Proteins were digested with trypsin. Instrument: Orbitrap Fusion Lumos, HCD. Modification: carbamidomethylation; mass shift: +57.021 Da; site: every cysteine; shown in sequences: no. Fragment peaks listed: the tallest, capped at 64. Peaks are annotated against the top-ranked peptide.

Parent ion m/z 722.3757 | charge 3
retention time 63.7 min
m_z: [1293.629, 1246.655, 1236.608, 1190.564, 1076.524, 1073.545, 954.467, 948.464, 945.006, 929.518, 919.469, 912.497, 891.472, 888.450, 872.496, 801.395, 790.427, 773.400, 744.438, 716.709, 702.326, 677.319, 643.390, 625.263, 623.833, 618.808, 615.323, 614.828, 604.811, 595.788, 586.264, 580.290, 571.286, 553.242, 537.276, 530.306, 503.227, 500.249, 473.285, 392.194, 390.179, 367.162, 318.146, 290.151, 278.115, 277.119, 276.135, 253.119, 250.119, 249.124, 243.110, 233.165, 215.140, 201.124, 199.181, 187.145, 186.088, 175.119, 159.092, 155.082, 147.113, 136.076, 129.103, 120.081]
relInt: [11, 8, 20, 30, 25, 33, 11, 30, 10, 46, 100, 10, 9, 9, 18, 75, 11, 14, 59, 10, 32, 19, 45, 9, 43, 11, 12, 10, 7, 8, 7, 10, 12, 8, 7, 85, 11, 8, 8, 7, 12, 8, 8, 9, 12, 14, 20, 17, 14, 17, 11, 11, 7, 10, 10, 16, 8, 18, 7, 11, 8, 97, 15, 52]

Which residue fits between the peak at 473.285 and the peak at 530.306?
The gap is 57.021, which matches glycine (G), residue mass 57.021.

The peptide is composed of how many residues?
Residues: 19.

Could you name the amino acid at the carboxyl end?
Residue: arginine (R).

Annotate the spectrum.
120.081: imm. F
136.076: imm. Y
155.082: internal-PG
175.119: y1
186.088: internal-GQ
187.145: internal-TI-28
215.140: internal-TI
243.110: internal-GNA
249.124: a2
277.119: b2
278.115: internal-GYG
318.146: internal-PGY
473.285: y4
500.249: b8-17^2+
503.227: internal-PGYGQ
530.306: y5
537.276: b9^2+
580.290: b4
614.828: y12-18^2+
615.323: y12-17^2+
618.808: b10^2+
623.833: y12^2+
643.390: y6
716.709: prec-17^3+
744.438: y7
773.400: b6-17
790.427: b6
872.496: y8
891.472: a7
912.497: y9-17
919.469: b7
929.518: y9
945.006: y17^2+
1073.545: b9
1236.608: b10
1246.655: y12
1293.629: b11

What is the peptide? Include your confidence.
FEFRPLEPGYGQTIGNALR
Probability correct: 99%

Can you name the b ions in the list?
b2, b4, b6, b7, b9, b10 and b11.

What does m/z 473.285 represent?
The ion y4 accounts for m/z 473.285: the last 4 residues (NALR), charge 1+.